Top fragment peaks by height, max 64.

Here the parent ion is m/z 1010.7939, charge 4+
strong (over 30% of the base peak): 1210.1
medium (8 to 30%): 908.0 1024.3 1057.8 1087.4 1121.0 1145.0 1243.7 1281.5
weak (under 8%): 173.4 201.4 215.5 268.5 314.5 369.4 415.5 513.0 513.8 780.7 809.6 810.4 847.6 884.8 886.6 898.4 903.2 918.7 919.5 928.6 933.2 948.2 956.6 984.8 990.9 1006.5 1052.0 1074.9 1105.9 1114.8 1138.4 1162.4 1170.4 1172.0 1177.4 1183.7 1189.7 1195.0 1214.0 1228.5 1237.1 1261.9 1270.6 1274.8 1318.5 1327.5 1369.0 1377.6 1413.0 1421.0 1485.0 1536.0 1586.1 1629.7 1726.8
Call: TVLTPVATSTTQSTLLSPTESTEQIASRDERIAVPAIR
Estimated probability: 0.90
Other contenders: none close
Formula: C172H295N49O62
Calculated mass: 4039.1437 Da
Share of listed intensity explained: 11%
Source protein: Synaptopodin-2 isoform X1 (SYNPO2, A0A6J0SQE1)
Residues: 651-688
Observed mass: 4039.146 Da
Matched peaks: 513.0 y9++, 1170.4 y21++, 1214.0 y22++, 1377.6 y25++, 1421.0 y26++, 1024.3 y28+++, 1057.8 y29+++

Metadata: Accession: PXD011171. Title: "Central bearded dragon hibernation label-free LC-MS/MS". Derived from Pogona vitticeps. Peptides were generated by digestion with trypsin. Spectra were acquired on Orbitrap Fusion Lumos. Low-resolution MS/MS; allow 0.5 m/z on fragment masses.